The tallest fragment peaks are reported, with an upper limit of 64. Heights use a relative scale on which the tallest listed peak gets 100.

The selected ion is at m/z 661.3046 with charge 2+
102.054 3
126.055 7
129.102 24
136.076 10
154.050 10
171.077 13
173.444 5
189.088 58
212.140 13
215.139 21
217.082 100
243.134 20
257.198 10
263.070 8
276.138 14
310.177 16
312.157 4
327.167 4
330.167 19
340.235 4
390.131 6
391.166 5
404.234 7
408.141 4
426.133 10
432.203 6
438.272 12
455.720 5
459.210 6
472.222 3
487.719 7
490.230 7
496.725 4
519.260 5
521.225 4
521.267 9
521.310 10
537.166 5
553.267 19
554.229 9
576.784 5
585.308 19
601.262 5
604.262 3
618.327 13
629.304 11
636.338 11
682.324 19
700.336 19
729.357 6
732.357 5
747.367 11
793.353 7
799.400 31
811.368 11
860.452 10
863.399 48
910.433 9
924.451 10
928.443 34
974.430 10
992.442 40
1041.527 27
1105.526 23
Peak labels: 310.18: y2, 438.27: y3, 585.31: y4, 700.34: y5, 863.40: y6, 432.20: y6++, 992.44: y7, 496.73: y7++, 1105.53: y8, 553.27: y8++, 217.08: b2, 330.17: b3, 459.21: b4, 521.31: y4-CH4SO, 636.34: y5-CH4SO, 682.32: y5-H2O, 799.40: y6-CH4SO, 928.44: y7-CH4SO, 974.43: y7-H2O, 487.72: y7-H2O++, 1041.53: y8-CH4SO, 521.27: y8-CH4SO++, 312.16: b3-H2O, 604.26: b5-H2O, 189.09: a2, 629.30: precursor-CH4SO++, 215.14: EL-CO internal, 243.13: EL internal, 257.20: KK internal, 263.07: DM[Oxidation] internal, 276.14: M[Oxidation]K internal, 390.13: EYD-H2O internal, 391.17: DM[Oxidation]K internal, 404.23: M[Oxidation]KK internal, 408.14: EYD internal, 426.13: YDM[Oxidation] internal, 519.26: DM[Oxidation]KK internal, 521.23: LEYD internal, 554.23: YDM[Oxidation]K internal, 102.05: imm(E), 136.08: imm(Y)
Top hit: SELEYDM[Oxidation]KKY
Estimated confidence: high, 99%
Molecular formula: C58H88N12O21S | Mass error: +2.9 ppm | Explained intensity: 79% | Cleavages seen: 7 of 9 | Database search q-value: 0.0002 | Protein match: Condensin-2 complex subunit D3 (NCAPD3, P42695) | Position in protein: 1250-1259

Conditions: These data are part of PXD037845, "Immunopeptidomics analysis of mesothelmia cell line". The sample is from Homo sapiens. Undigested sample; no protease applied. Data acquired on Orbitrap Fusion.